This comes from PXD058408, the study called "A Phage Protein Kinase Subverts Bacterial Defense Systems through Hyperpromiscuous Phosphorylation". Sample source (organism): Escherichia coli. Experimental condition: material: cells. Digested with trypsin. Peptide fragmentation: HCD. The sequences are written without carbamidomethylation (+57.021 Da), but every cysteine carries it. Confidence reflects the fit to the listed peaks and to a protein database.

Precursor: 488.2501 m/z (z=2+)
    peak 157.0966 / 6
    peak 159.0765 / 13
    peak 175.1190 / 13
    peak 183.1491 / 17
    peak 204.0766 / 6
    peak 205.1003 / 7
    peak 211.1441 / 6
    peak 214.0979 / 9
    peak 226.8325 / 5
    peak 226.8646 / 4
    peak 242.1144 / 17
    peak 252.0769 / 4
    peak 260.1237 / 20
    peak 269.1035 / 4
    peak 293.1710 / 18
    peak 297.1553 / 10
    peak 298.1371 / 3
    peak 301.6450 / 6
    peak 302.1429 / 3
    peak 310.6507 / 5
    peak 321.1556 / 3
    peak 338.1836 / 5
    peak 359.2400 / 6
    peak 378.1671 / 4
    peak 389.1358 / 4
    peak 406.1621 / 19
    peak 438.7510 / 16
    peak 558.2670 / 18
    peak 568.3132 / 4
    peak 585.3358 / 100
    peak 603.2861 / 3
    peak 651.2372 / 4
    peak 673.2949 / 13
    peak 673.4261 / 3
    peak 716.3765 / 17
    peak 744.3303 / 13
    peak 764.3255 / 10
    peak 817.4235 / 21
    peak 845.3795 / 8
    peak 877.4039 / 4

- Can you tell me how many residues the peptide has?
  It contains 9 residues.

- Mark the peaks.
  175.1190	y1 +R
359.2400	y3 +AI
585.3358	y5 +PE
293.1710	y5++
716.3765	y6 +M
817.4235	y7 +T
159.0765	b2 +SA
260.1237	b3 +T
568.3132	y5-NH3
242.1144	b3-H2O
298.1371	internal PEA

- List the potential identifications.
  SATMPEAIR
Reliability: 99%